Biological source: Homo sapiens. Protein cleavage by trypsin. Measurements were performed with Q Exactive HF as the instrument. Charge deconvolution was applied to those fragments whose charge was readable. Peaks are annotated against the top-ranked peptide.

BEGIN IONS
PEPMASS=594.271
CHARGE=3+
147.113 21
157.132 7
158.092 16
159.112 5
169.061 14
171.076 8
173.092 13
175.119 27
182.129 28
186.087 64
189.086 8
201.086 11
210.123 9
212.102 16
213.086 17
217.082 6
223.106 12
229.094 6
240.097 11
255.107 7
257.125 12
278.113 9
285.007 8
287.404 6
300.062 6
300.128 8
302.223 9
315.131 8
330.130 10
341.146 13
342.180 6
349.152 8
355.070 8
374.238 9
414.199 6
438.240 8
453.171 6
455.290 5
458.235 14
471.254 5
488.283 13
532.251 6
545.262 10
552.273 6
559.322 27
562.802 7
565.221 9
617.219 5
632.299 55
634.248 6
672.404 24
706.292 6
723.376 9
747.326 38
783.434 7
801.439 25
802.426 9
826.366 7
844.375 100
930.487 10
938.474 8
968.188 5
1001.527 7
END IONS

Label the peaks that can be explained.
175.12 (y1 +R); 458.24 (y4 +GPE); 545.26 (y5 +S); 632.30 (y6 +S); 747.33 (y7 +D); 844.38 (y8 +P); 217.08 (b2 +TD); 565.22 (b5 +YNA); 158.09 (y1-NH3); 826.37 (y8-H2O); 634.25 (b6-H2O); 189.09 (a2); 349.15 (int(YNA))

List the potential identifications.
TDYNASVSVPDSSGPER (99%)

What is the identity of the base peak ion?
The annotation at m/z 844.375 is y8, which stands for the last 8 residues (PDSSGPER), charge 1+.

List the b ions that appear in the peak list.
b2 and b5.

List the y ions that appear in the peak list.
y1, y4, y5, y6, y7 and y8.

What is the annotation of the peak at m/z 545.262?
At m/z 545.262: y5, corresponding to the last 5 residues (SGPER), charge 1+.